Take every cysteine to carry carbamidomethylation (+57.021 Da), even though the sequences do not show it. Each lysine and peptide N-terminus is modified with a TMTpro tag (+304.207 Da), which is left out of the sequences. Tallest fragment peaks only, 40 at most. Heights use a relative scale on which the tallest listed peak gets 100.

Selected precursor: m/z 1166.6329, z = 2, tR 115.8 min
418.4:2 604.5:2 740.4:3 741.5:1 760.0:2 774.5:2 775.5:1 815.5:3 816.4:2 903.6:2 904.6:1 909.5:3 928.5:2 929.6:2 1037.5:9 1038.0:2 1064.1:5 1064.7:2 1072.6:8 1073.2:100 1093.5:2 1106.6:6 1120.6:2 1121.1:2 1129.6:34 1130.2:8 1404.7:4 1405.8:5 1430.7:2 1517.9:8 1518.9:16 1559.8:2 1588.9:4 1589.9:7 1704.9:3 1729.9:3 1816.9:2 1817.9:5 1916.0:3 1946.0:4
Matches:
- LSVGIESADDLIADLQQALG (highly likely)
Elemental formula: C95[13C]7H171N23[15N]2O36
Calculated monoisotopic mass: 2331.2494 Da
Intensity explained: 12%
Bonds covered: 8 of 19
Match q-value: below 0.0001
Protein: Cystathionine gamma-synthase (KY5_5095, A0A291QF77)
Position in protein: 365-384
Taxon: Streptomyces formicae
Observed mass: 2331.251 Da
Order taken from the database: S2-V3, G4-I5, S7-L11, D14-L15, Q16-G20
Assignments:
- 418.4: b1
- 604.5: b3
- 774.5: b5
- 775.5: b5 13C
- 815.5: y8
- 903.6: b6
- 904.6: b6 13C
- 928.5: y9
- 1404.7: b11
- 1517.9: b12
- 1588.9: b13
- 1816.9: b15

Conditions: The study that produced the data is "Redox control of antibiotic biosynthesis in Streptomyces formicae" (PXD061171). Species of origin: Streptomyces formicae. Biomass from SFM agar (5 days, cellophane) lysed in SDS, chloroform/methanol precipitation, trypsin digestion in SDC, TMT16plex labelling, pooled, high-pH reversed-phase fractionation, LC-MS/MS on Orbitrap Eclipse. Sample details: material: whole-cell biomass; medium: SFM agar; time: 5 days growth. The enzyme used for digestion was trypsin. Spectra were recorded on Orbitrap Eclipse using CID fragmentation. The fragment scans are low resolution (about ±0.5 m/z).